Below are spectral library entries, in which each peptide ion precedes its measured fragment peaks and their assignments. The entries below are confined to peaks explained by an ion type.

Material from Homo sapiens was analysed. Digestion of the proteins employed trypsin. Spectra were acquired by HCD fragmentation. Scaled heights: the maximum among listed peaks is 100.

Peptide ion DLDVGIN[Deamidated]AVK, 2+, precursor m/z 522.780
130.0863	2	y1-NH3
147.1133	4	y1
187.1080	5	internal DV-CO
201.1236	100	a2
215.1031	3	internal DV
229.1184	42	b2
246.1818	3	y2
317.2187	4	y3
326.1346	2	b3-H2O
344.1453	55	b3
357.1760	3	internal GIN[Deamidated]A
415.2193	7	y4-NH3
432.2458	5	y4
443.2143	6	b4
500.2365	3	b5
513.7796	2	precursor-H2O^2
545.3290	5	y5
602.3524	71	y6
701.4212	35	y7
798.4399	3	y8-H2O
816.4487	96	y8
Conf.: near certain, 99%